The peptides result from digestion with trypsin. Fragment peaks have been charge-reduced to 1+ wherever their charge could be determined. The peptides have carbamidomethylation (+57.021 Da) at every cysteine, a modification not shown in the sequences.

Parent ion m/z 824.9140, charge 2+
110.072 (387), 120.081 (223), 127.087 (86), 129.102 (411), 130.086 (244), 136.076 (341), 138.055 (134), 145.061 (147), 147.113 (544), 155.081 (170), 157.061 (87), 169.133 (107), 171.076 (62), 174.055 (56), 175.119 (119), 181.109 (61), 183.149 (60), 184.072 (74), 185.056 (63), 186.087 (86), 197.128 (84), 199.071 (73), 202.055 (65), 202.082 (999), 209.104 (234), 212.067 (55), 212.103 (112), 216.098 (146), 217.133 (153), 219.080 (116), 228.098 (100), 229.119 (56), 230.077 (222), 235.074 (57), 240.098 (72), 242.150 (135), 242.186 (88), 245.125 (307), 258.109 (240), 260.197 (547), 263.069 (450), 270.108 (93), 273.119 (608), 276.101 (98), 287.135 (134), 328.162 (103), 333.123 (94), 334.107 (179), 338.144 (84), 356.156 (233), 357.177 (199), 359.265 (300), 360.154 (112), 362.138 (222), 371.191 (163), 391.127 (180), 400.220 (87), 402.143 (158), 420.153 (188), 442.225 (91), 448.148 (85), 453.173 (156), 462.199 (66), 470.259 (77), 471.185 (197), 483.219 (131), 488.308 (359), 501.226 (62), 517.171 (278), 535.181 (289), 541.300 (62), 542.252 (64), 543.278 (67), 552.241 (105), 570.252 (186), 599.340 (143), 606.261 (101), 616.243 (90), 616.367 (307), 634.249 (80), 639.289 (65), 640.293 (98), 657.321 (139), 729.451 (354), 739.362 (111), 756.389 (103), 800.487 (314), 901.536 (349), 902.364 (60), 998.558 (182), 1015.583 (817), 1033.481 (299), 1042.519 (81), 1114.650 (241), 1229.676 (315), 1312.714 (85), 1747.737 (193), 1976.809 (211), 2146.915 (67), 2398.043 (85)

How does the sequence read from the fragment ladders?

The precursor's neutral mass is 1647.813 Da, given m/z 824.9140 and charge 2+.

y series from the C-terminal end, starting value H2O + H+ (19.018):
y1 147.113: +128.095 = K
y2 260.197: +113.084 = L/I
y3 359.265: +99.068 = V
y4 488.308: +129.043 = E
y5 616.367: +128.059 = Q
y6 729.451: +113.084 = L/I
y7 800.487: +71.036 = A
y8 901.536: +101.049 = T
y9 1015.583: +114.047 = N
y10 1114.650: +99.067 = V
y11 1229.676: +115.026 = D
End of the y ladder to MH+: 419.14 = an unassigned stretch

b series read N-terminus first; origin at a proton (1.007):
b2 145.061: +144.054 = possibly G + S
b3 202.082: +57.021 = G
b4 273.119: +71.037 = A
b5 420.153: +147.034 = M(+15.99)
b6 535.181: +115.028 = D
b7 634.249: +99.068 = V

Reading, N- to C-terminus: <gap 144.054>GAM(ox)DVNTALQEVLK (unresolved stretches are given as masses). Read L as L or I.

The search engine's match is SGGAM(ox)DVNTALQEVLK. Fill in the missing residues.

144.054 Da is SG, whose residues add up to 144.053.
Calculated mass 1647.814 Da; observed 1647.813 Da.

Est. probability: 0.99
Fragment matches:
  147.113 y_1
  260.197 y_2
  359.265 y_3
  488.308 y_4
  616.367 y_5
  729.451 y_6
  800.487 y_7
  901.536 y_8
  1015.583 y_9
  1114.650 y_10
  1229.676 y_11
  145.061 b_2
  202.082 b_3
  273.119 b_4
  420.153 b_5
  535.181 b_6
  634.249 b_7
  129.102 y_1-H2O
  130.086 y_1-NH3
  242.186 y_2-H2O
  599.340 y_5-NH3
  998.558 y_9-NH3
  1312.714 y_12-CH4SO
  184.072 b_3-H2O
  356.156 b_5-CH4SO
  402.143 b_5-H2O
  471.185 b_6-CH4SO
  517.171 b_6-H2O
  570.252 b_7-CH4SO
  616.243 b_7-H2O
  902.364 b_10-H2O
  245.125 a_4
  186.087 internal-GGA
  216.098 internal-NT
  219.080 internal-AM(ox)
  229.119 internal-EV
  235.074 internal-M(ox)D-CO
  240.098 internal-QE-H2O
  242.150 internal-LQ
  258.109 internal-QE
  263.069 internal-M(ox)D
  276.101 internal-GAM(ox)
  287.135 internal-NTA
  333.123 internal-GGAM(ox)
  334.107 internal-AM(ox)D
  357.177 internal-QEV
  362.138 internal-M(ox)DV
  371.191 internal-LQE
  391.127 internal-GAM(ox)D
  400.220 internal-NTAL
  470.259 internal-LQEV